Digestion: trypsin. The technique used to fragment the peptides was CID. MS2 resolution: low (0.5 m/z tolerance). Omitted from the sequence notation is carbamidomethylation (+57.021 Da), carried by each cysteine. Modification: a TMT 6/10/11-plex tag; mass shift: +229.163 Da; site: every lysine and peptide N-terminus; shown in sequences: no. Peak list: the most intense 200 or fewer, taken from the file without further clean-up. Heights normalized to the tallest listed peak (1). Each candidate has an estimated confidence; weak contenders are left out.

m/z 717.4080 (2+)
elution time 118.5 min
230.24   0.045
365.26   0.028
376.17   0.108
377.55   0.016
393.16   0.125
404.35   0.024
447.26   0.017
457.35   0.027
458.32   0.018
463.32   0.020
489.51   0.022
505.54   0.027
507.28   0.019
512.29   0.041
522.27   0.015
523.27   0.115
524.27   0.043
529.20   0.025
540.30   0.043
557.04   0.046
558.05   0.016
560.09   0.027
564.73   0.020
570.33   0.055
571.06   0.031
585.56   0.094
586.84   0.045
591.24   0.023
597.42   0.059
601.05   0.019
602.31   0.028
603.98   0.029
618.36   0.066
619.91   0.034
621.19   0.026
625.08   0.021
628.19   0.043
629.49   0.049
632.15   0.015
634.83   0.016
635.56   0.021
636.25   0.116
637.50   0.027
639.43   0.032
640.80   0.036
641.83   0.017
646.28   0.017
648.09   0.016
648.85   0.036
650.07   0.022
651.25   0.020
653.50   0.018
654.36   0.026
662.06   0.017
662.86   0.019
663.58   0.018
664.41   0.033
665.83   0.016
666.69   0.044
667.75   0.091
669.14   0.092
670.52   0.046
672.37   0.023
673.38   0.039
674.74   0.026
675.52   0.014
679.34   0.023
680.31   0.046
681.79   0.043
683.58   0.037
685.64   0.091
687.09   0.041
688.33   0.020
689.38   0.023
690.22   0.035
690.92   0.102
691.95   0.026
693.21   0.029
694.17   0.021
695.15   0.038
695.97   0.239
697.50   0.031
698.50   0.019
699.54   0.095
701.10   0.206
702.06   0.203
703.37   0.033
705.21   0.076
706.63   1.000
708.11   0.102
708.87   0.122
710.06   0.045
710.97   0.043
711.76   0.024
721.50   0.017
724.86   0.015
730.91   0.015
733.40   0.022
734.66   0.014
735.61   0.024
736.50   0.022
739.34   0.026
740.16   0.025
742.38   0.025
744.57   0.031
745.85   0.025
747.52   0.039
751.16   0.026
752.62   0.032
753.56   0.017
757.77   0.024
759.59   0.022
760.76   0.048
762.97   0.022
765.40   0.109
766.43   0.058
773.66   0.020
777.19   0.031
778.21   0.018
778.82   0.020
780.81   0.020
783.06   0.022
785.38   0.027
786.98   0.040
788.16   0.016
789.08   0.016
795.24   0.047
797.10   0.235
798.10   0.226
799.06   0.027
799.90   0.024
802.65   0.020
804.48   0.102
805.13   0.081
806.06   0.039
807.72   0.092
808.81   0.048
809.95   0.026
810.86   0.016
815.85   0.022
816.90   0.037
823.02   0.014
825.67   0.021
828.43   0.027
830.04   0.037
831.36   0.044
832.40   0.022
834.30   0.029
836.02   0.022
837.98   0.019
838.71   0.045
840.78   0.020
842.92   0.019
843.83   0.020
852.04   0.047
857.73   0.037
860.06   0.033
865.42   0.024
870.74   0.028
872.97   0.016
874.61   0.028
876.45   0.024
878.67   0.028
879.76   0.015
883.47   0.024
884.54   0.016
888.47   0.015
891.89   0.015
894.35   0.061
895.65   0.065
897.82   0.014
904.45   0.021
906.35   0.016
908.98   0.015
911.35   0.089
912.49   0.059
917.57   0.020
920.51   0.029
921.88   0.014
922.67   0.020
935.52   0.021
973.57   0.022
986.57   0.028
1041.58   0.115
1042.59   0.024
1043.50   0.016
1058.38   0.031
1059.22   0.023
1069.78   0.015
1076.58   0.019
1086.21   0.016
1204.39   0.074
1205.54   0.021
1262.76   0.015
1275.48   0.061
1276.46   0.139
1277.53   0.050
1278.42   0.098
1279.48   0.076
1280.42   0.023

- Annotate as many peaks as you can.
  376.17 y1 | 523.27 y2 | 636.25 y3 | 765.40 y4 | 1041.58 y6 | 393.16 b1 | 540.30 b2 | 669.14 b3 | 911.35 b5 | 1058.38 b6 | 618.36 y3-H2O | 876.45 y5-H2O | 524.27 y2 M+1 | 766.43 y4 M+1 | 912.49 b5 M+1 | 1042.59 y6 M+1 | 1059.22 b6 M+1

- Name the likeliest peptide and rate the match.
  YFEELFK (near certain, 99%)

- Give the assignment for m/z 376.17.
  The ion y1 accounts for m/z 376.17: the last residue (K), charge 1+.

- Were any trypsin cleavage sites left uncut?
  Missed cleavages: none.

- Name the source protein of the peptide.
  Kelch-like protein 11 (KLHL11, Q9NVR0, Homo sapiens), residues 284 to 290 (not unique: other genes encoding it, 1).